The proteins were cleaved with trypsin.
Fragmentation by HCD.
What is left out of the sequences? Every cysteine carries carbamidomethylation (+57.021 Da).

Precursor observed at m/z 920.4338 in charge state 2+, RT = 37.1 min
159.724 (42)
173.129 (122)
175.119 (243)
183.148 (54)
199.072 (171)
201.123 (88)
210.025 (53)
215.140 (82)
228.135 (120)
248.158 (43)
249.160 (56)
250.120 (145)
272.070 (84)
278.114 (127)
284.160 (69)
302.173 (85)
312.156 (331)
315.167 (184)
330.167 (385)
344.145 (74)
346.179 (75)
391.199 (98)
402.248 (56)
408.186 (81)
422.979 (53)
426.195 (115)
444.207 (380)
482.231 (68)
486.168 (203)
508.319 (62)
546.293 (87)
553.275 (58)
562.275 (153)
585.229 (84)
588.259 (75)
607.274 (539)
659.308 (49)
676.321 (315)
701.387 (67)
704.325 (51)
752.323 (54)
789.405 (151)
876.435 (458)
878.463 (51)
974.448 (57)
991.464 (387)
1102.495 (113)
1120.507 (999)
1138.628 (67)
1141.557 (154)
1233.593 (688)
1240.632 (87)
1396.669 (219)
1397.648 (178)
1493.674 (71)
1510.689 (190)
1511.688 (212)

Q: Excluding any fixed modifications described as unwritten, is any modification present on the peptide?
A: Yes, as follows: acetylation on the N-terminus.

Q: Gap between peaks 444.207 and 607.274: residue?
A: Gap: 163.067 | Match: tyrosine (Y) | Residue mass: 163.063

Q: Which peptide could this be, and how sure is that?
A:
- [+42.0106]-SSLNYIEDSINCNIR | 99%

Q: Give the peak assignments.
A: 1120.507 (y9); 1233.593 (y10); 607.274 (b5); 876.435 (y7); 991.464 (y8); 330.167 (b3); 444.207 (b4); 312.156 (b3-H2O); 676.321 (y5); 175.119 (y1); 1396.669 (y11); 1511.688 (y12 iso1); 1510.689 (y12); 315.167 (int. SLN); 199.072 (b2-H2O); 562.275 (y4); 789.405 (y6); 250.120 (int. NY-CO); 278.114 (int. NY); 173.129 (int. SL-CO); 228.135 (int. LN); 426.195 (b4-H2O); 1102.495 (y9-H2O); 391.199 (int. LNY); 201.123 (int. SL); 302.173 (a3); 1493.674 (y12-NH3); 974.448 (y8-NH3); 402.248 (y3)

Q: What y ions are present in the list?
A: y1, y3, y4, y5, y6, y7, y8, y9, y10, y11 and y12.

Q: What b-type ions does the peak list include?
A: b3, b4 and b5.